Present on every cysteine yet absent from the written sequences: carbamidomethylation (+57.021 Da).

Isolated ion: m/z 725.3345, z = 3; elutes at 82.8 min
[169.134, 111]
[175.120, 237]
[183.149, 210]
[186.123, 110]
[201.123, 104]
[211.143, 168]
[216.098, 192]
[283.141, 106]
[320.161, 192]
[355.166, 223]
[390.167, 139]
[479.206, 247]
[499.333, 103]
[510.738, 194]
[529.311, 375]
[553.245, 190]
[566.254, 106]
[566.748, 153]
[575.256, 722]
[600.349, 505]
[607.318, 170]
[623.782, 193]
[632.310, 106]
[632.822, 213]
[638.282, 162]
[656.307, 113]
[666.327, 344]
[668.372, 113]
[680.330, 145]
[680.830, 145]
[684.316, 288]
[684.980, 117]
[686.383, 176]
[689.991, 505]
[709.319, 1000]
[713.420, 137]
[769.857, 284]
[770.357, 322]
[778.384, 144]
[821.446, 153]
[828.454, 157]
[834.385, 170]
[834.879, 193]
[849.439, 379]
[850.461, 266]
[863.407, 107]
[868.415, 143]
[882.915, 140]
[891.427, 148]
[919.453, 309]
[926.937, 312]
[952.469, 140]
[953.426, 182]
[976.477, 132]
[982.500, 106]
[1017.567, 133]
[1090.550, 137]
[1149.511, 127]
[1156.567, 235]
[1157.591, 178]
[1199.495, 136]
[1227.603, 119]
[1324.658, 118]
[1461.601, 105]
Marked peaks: -
ID: no confident match
Precursor neutral mass: 2172.982 Da

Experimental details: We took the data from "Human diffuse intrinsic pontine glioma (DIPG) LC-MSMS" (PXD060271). The biological material was derived from Homo sapiens. Sample details: material: cells; extract: anti-Flag immunoprecipitation. Digested with trypsin. The mass spectrometer used was Q Exactive HF, with HCD as the fragmentation method.